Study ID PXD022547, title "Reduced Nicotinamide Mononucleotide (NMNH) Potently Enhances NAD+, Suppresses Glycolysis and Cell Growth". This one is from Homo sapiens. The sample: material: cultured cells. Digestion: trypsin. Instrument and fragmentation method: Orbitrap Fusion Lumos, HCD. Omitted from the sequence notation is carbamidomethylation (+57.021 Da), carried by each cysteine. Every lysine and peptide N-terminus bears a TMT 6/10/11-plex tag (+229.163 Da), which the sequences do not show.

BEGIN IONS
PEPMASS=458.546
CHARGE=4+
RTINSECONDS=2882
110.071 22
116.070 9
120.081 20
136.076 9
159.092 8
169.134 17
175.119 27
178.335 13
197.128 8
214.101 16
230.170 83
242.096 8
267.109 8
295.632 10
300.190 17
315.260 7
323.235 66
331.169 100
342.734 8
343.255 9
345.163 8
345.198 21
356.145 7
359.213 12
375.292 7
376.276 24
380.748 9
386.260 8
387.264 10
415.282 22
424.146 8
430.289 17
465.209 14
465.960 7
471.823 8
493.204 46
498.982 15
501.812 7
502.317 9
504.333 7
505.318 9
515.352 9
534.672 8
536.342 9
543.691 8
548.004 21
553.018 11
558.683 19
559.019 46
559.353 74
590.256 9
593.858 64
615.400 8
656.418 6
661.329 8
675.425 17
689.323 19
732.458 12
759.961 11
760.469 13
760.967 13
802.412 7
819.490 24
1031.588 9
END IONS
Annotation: 175.12 -> y1+; 323.24 -> y3++; 380.75 -> y4++; 501.81 -> y6++; 343.26 -> b1+; 415.28 -> b3++; 471.82 -> b4++; 536.34 -> b5++; 593.86 -> b6++; 553.02 -> b8+++; 515.35 -> y2-NH3+; 315.26 -> a1+; 230.17 -> tag ion
ID: IKELEDLKR
Reliability: secure
Competing matches: -
Mods: only the fixed ones; Chemical formula: C74[13C]12H150N17[15N]3O22; Monoisotopic mass: 1830.1547 Da; Matched intensity: 28%; Taxon: Homo sapiens